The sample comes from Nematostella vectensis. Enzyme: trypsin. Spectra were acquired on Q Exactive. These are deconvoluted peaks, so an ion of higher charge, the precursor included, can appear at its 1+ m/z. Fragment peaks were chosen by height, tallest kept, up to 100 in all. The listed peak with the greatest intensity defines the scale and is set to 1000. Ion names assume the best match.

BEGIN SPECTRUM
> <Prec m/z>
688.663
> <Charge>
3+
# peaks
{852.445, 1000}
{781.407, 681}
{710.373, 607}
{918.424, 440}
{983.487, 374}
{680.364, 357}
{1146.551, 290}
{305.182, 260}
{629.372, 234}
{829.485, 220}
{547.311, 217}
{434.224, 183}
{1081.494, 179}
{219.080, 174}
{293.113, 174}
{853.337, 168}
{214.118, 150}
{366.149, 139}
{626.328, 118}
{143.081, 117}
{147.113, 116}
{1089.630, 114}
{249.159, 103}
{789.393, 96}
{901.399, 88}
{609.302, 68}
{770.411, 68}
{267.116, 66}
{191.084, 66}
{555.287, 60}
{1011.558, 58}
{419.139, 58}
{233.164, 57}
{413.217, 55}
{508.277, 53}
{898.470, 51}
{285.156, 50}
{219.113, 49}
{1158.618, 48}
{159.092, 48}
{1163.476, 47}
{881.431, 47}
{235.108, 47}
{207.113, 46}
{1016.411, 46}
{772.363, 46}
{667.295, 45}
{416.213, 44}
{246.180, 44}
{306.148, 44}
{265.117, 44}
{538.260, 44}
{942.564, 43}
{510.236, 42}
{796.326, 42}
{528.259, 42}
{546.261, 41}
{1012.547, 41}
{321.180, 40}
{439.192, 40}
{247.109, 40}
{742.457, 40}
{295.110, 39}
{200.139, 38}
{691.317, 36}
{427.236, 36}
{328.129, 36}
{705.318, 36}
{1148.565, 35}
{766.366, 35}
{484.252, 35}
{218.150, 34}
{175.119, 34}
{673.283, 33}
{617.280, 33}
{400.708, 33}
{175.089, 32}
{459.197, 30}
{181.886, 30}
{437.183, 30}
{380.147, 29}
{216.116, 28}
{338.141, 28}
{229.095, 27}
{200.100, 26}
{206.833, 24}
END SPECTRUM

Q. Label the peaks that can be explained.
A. {"852.445": "y8", "781.407": "y7", "710.373": "y6", "918.424": "b9", "983.487": "y9", "1146.551": "y10", "305.182": "y3", "547.311": "y5", "434.224": "y4", "1081.494": "b10", "293.113": "internal YE", "214.118": "b2", "366.149": "internal YMA", "626.328": "b7", "143.081": "internal AA", "147.113": "y1", "789.393": "b8", "901.399": "b9-NH3", "609.302": "b7-NH3", "267.116": "internal YM-CO", "555.287": "b6", "413.217": "b4", "285.156": "b3", "235.108": "internal AY", "207.113": "internal AY-CO", "772.363": "b8-NH3", "416.213": "y4-H2O", "306.148": "internal AAY", "265.117": "internal YE-CO", "538.260": "b6-NH3", "295.110": "internal YM", "200.139": "y2-H2O", "484.252": "b5", "218.150": "y2", "437.183": "internal YMAA"}

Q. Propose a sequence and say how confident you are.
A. VNAQAAAYEYMAAYIESAK
Chance of being right: 99%

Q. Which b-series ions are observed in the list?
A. b2, b3, b4, b5, b6, b7, b8, b9 and b10.